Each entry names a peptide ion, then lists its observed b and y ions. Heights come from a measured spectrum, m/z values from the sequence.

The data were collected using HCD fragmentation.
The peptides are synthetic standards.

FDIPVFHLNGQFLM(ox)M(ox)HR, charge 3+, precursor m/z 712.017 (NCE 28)
175.119 60 y1
263.103 450 b2
312.178 20 y2
360.170 20 y5++
376.187 70 b3
433.704 20 y6++
459.213 30 y3
526.244 20 y8++
583.266 20 y9++
606.249 50 y4
639.808 40 y10++
708.337 140 y11++
719.333 60 y5
781.871 160 y12++
831.406 70 y13++
866.401 50 y6
879.932 999 y14++
936.474 90 y15++
993.987 50 y16++
1051.481 40 y8
1165.524 50 y9
1278.608 30 y10

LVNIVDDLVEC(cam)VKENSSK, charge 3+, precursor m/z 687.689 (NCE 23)
213.160 290 b2
327.203 220 b3
440.287 120 b4
539.355 40 b5
540.753 10 y9++
590.287 20 y10++
646.829 20 y11++
704.343 40 y12++
761.856 270 y13++
811.391 699 y14++
867.933 190 y15++
924.954 999 y16++
974.488 50 y17++
1080.499 10 y9

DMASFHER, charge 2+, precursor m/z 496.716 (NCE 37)
175.119 380 y1
247.075 420 b2
294.648 100 y4++
304.162 130 y2
318.112 90 b3
338.164 150 y5++
373.683 100 y6++
439.203 10 y7++
441.220 340 y3
588.289 320 y4
675.321 669 y5
746.358 999 y6

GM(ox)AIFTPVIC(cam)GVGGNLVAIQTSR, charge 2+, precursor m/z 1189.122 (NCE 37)
175.119 140 y1
205.064 689 b2
262.151 130 y2
276.101 999 b3
363.199 150 y3
389.185 100 b4
491.257 240 y4
604.341 140 y5
637.301 40 b6
675.378 350 y6
774.447 150 y7
887.531 70 y8
1001.574 70 y9
1058.595 140 y10
1115.617 519 y11
1214.685 140 y12
1271.707 420 y13
1431.737 500 y14
1544.821 220 y15
1643.890 60 y16
1740.943 659 y17
1841.990 80 y18
1989.059 60 y19

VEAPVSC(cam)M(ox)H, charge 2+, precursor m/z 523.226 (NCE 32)
156.077 90 y1
229.118 999 b2
300.155 170 b3
303.112 100 y2
373.652 729 y6++
409.170 150 y7++
463.143 90 y3
550.175 559 y4
649.243 240 y5
746.296 629 y6
817.333 340 y7
946.376 40 y8